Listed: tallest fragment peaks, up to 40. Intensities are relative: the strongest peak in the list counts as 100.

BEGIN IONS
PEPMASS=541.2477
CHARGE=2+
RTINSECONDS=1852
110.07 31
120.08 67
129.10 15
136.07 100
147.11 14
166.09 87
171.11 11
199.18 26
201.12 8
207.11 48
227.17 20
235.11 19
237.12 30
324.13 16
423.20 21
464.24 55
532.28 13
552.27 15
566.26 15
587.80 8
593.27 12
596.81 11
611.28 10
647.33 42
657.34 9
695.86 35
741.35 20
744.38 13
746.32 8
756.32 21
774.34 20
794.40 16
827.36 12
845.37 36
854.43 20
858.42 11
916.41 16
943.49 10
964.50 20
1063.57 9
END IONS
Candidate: ADHVSTYAAF
Certainty: very strong
Mass error: -6.3 ppm
Bond coverage: 6 of 9
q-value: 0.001
Protein match: HLA class II histocompatibility antigen, DP alpha 1 chain (HLA-DPA1, P20036)
Position in protein: 34-43
Taxon: Homo sapiens
Measured neutral mass: 1080.481 Da
Peptide ends: one end was not made by the enzyme
Labelled peaks:
ion	m/z
y1	166.09
y2	237.12
b3	324.13
b4	423.20
b6	611.28
b7	774.34
b8	845.37
b9	916.41
b6-18	593.27
b7-18	756.32
b8-18	827.36
int YA-28	207.11
int YA	235.11
imm(H)	110.07
imm(F)	120.08
imm(Y)	136.07

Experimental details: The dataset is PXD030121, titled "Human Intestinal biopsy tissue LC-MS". The sample was sourced from Homo sapiens. Sample details: material: colon biopsy tissue; clinical group: severe ulcerative colitis; treatment: none (no infliximab history). The peptides come from proteins digested with trypsin. Measured on Orbitrap Exploris 480 (HCD).